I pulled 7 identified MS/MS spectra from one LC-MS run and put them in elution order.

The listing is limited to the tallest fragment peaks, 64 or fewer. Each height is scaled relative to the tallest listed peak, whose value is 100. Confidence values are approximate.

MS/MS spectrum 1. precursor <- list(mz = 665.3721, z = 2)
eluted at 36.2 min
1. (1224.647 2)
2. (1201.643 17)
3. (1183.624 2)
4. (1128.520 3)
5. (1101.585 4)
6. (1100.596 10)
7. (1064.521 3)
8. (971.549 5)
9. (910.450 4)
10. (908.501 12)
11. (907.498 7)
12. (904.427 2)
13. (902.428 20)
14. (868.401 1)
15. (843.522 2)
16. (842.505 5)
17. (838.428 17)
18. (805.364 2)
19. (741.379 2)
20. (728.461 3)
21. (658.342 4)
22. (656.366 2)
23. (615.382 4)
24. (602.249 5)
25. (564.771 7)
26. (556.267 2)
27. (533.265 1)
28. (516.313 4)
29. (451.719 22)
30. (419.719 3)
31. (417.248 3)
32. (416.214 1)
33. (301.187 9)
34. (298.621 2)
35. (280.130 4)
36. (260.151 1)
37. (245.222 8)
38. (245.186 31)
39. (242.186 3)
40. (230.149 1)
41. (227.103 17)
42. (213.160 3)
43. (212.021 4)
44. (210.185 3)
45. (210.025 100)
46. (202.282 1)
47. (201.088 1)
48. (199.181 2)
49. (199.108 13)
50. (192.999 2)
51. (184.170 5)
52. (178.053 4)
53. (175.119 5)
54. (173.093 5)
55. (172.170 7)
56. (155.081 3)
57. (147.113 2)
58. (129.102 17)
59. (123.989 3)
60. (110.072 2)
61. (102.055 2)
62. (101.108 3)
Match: KTEENLVVIER (90%)
Modifications: none
Chemical formula: C57H100N16O20
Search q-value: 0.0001
Order not fixed by the main ion series: I9-E10
Ions assigned: 101.108 = a1, 102.055 = immonium E, 175.119 = y1, 230.149 = b2, 417.248 = y3, 516.313 = y4, 615.382 = y5, 656.366 = parent-H2O²⁺, 728.461 = y6, 842.505 = y7, 971.549 = y8, 1100.596 = y9, 1183.624 = y10-H2O, 1201.643 = y10
Probably co-isolated: EAPEPM[Oxidation]ELDGPK, 2+, precursor 664.80. Ions: 147.113 = y1, 201.088 = b2, 301.187 = y3, 416.214 = y4, 658.342 = y6, 902.428 = y8, 1128.520 = y10

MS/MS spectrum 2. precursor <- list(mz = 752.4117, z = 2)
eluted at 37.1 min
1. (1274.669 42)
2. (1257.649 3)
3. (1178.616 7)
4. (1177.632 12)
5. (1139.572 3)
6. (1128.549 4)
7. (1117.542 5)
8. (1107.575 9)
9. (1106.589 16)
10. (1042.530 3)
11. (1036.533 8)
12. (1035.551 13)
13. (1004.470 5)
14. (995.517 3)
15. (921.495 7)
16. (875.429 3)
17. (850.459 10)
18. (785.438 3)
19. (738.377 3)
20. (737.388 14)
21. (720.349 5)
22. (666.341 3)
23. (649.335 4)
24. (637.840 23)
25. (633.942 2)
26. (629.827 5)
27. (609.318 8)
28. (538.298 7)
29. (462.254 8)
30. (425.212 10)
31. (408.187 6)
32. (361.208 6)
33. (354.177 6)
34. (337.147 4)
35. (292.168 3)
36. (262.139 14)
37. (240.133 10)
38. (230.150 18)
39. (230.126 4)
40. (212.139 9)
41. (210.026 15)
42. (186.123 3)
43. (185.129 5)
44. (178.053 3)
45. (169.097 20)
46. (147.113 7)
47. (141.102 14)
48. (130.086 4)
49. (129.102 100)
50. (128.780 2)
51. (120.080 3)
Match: TKPAANAIQFTVDK (99%)
Modifications: none
Chemical formula: C67H110N18O21
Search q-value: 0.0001
Order not fixed by the main ion series: T1-K2
Ions assigned: 120.080 = immonium F, 129.102 = y1-H2O, 130.086 = y1-NH3, 141.102 = internal PA-CO, 147.113 = y1, 169.097 = internal PA, 185.129 = internal AI, 212.139 = b2-H2O, 230.150 = b2, 240.133 = internal PAA, 262.139 = y2, 354.177 = internal PAAN, 361.208 = y3, 425.212 = internal PAANA, 462.254 = y4, 538.298 = internal PAANAI, 609.318 = y5, 637.840 = y12²⁺, 720.349 = y6-NH3, 737.388 = y6, 850.459 = y7, 921.495 = y8, 1035.551 = y9, 1106.589 = y10, 1177.632 = y11, 1257.649 = y12-NH3, 1274.669 = y12

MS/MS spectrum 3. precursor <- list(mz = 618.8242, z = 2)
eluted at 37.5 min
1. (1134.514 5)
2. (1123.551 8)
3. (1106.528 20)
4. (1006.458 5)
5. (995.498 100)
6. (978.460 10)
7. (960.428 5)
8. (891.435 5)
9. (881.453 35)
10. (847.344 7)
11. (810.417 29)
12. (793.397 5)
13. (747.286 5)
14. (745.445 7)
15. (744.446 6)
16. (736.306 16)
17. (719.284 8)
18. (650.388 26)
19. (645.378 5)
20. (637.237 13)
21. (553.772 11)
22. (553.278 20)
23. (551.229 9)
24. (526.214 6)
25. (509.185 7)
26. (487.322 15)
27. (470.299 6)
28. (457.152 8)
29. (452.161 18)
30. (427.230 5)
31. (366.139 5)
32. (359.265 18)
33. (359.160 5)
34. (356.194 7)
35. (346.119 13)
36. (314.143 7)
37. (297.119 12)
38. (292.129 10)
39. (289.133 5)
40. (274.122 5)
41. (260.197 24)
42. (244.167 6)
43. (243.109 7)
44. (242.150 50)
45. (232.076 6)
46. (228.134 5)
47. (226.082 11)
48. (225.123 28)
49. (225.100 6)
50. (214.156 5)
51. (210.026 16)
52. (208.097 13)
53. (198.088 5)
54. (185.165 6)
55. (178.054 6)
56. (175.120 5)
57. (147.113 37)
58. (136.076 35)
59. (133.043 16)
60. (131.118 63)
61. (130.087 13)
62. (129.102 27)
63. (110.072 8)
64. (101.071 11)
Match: IQNAC[Carbamidomethyl]YQVLK (99%)
Modifications: carbamidomethylation on C5
Chemical formula: C54H89N15O16S
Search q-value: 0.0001
Order not fixed by the main ion series: none
Ions assigned: 101.071 = immonium Q, 129.102 = y1-H2O, 130.087 = y1-NH3, 133.043 = immonium C(cam), 136.076 = immonium Y, 147.113 = y1, 214.156 = a2, 225.123 = b2-NH3, 228.134 = internal QV, 232.076 = internal AC[Carbamidomethyl], 242.150 = b2, 243.109 = internal QN, 260.197 = y2, 292.129 = internal YQ, 346.119 = internal NAC[Carbamidomethyl], 356.194 = b3, 359.265 = y3, 427.230 = b4, 452.161 = internal C[Carbamidomethyl]YQ, 470.299 = y4-NH3, 487.322 = y4, 509.185 = internal NAC[Carbamidomethyl]Y, 551.229 = internal C[Carbamidomethyl]YQV, 553.772 = y9-NH3²⁺, 650.388 = y5, 793.397 = y6-NH3, 810.417 = y6, 881.453 = y7, 960.428 = b8-NH3, 995.498 = y8, 1106.528 = y9-NH3, 1123.551 = y9

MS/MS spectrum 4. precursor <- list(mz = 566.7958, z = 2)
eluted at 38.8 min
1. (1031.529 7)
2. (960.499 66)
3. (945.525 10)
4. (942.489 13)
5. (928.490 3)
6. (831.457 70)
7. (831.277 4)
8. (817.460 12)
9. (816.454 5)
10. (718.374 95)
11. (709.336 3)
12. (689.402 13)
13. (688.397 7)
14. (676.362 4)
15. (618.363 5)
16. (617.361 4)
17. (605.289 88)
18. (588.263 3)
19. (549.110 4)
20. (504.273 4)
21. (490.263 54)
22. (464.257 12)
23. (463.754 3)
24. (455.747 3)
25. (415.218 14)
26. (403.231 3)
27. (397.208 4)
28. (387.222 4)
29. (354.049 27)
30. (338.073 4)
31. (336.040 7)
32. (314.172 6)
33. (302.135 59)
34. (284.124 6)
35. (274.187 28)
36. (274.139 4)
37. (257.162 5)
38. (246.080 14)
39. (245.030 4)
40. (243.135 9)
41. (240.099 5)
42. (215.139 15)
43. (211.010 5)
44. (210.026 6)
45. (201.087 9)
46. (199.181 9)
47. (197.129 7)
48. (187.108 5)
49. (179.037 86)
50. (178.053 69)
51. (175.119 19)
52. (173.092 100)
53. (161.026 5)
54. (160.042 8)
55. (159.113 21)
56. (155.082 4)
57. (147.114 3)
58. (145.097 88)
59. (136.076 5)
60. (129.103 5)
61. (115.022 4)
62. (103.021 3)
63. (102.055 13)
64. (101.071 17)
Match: TAELIDSEVR (99%)
Modifications: none
Chemical formula: C47H81N13O19
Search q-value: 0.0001
Order not fixed by the main ion series: none
Ions assigned: 102.055 = immonium E, 145.097 = a2, 155.082 = b2-H2O, 173.092 = b2, 175.119 = y1, 201.087 = internal AE, 215.139 = internal EL-CO, 243.135 = internal EL, 257.162 = y2-NH3, 274.139 = a3, 274.187 = y2, 284.124 = b3-H2O, 302.135 = b3, 314.172 = internal AEL, 387.222 = a4, 397.208 = b4-H2O, 403.231 = y3, 415.218 = b4, 490.263 = y4, 588.263 = y5-NH3, 605.289 = y5, 718.374 = y6, 831.457 = y7, 942.489 = y8-H2O, 960.499 = y8, 1031.529 = y9

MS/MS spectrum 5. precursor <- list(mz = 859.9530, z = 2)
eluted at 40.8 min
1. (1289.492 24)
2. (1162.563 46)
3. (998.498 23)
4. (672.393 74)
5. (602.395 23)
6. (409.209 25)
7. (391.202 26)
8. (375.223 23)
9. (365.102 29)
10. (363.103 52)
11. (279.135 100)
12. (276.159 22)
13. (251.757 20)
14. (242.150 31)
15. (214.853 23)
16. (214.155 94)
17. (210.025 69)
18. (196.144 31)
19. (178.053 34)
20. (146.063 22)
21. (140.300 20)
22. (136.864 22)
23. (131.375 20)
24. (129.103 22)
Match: QITTLM[Oxidation]QTNPSIVEK (90%)
Modifications: oxidation on M6
Chemical formula: C73H127N19O26S
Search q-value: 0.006
Order not fixed by the main ion series: Q1-I2, T3-N9, P10-I12, E14-K15
Ions assigned: 129.103 = y1-H2O, 214.155 = a2, 242.150 = b2, 276.159 = y2, 375.223 = y3, 672.393 = y6

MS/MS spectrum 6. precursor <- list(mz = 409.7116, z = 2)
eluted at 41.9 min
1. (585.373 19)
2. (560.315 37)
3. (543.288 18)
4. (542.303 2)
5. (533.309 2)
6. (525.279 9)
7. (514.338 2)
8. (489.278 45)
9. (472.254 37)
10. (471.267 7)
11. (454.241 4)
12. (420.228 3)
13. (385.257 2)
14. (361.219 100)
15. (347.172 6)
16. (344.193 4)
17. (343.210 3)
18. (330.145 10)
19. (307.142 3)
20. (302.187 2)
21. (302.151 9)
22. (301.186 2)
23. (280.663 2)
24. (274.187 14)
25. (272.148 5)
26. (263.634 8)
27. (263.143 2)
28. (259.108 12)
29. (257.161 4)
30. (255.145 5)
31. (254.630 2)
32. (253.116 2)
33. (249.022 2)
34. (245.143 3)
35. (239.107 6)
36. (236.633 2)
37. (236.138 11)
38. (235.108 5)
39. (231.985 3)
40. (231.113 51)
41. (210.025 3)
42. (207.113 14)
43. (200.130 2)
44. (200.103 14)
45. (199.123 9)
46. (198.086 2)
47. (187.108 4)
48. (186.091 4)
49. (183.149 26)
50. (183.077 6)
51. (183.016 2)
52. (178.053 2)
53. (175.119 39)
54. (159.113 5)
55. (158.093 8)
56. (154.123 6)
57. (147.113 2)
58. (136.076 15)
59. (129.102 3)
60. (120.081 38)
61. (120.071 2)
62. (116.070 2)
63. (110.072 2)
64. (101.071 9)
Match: [Gln->pyro-Glu]-QFAQSVR (99%)
Modifications: cyclisation to pyroglutamate on the N-terminus
Chemical formula: C36H55N11O11
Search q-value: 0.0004
Order not fixed by the main ion series: Q1-F2
Ions assigned: 101.071 = immonium Q, 120.081 = immonium F, 158.093 = y1-NH3, 159.113 = internal SV-CO, 175.119 = y1, 187.108 = internal SV, 200.103 = internal AQ, 231.113 = a2, 236.138 = y4-H2O²⁺, 245.143 = y4²⁺, 257.161 = y2-NH3, 259.108 = b2, 272.148 = y5-NH3²⁺, 274.187 = y2, 280.663 = y5²⁺, 302.151 = a3, 330.145 = b3, 343.210 = y3-H2O, 344.193 = y3-NH3, 347.172 = internal FAQ, 361.219 = y3, 471.267 = y4-H2O, 472.254 = y4-NH3, 489.278 = y4, 542.303 = y5-H2O, 543.288 = y5-NH3, 560.315 = y5

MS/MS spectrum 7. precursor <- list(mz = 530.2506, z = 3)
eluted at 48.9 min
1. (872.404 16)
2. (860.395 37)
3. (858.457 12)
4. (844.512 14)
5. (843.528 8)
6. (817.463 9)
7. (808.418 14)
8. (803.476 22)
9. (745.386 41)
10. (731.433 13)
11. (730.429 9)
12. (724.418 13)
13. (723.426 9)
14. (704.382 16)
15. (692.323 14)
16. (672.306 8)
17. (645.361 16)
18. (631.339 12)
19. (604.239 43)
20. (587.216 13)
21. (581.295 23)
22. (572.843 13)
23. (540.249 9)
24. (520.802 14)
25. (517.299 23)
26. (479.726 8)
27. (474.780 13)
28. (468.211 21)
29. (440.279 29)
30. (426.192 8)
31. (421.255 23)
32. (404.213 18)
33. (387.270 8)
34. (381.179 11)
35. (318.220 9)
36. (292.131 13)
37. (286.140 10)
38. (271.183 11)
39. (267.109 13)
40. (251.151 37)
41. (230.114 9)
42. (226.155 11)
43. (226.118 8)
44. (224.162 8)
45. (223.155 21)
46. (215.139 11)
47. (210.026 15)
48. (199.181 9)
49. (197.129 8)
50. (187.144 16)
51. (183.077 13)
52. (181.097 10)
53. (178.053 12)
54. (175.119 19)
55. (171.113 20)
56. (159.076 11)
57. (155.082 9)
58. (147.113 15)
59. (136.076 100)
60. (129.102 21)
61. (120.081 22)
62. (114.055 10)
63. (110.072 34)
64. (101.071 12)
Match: DAM[Oxidation]GNVLYQLSSM[Oxidation]K (90%)
Modifications: oxidation on M3 and oxidation on M13
Chemical formula: C66H109N17O24S2
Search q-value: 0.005
Order not fixed by the main ion series: D1-V6, L7-Q9, S12-M13
Ions assigned: 101.071 = immonium Q, 129.102 = y1-H2O, 136.076 = immonium Y, 147.113 = y1, 159.076 = a2, 381.179 = y3, 404.213 = y4-CH4SO, 468.211 = y4, 517.299 = y5-CH4SO, 581.295 = y5, 587.216 = b6-NH3, 604.239 = b6, 692.323 = y6-NH3, 808.418 = y7-CH4SO

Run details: Cleavage enzyme: trypsin. Spectra were acquired by HCD fragmentation; the instrument was Q Exactive.